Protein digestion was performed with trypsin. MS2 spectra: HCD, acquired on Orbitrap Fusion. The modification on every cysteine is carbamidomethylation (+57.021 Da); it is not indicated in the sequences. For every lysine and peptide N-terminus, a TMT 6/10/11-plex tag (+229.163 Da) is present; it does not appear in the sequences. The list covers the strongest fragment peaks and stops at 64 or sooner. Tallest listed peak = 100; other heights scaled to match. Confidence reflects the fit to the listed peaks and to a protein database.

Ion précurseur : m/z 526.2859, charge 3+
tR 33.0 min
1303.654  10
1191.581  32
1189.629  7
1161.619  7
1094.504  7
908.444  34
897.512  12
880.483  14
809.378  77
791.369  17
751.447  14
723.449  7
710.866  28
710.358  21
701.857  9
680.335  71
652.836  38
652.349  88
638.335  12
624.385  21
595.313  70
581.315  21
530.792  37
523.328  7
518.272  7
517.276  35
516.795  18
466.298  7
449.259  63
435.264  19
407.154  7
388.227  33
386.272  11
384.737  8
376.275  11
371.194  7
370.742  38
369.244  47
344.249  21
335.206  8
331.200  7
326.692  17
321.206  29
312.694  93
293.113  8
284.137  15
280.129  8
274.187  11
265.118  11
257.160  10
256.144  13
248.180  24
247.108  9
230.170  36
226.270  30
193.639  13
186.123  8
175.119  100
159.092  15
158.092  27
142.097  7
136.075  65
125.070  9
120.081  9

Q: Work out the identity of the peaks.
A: 136.075: imm(Y); 158.092: y1-NH3; 159.092: imm(W); 175.119: y1; 193.639: b1^2; 230.170: cleaved tag; 256.144: int(PW-CO); 257.160: y2-NH3; 265.118: int(EY-CO); 274.187: y2; 284.137: int(PW); 293.113: int(EY); 326.692: b3-NH3^2; 335.206: b3^2; 384.737: b4^2; 386.272: b1; 388.227: y3; 407.154: int(YEN); 449.259: b5^2; 466.298: b2-NH3; 517.276: y4; 530.792: b6^2; 595.313: b7^2; 680.335: y5; 751.447: b4-NH3; 791.369: y6-H2O; 809.378: y6; 880.483: b5-NH3; 897.512: b5; 908.444: y7; 1161.619: a7; 1189.629: b7; 1191.581: y9; 1303.654: b8

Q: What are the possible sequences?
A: RPWVEYENVR
Reliability: secure, 99%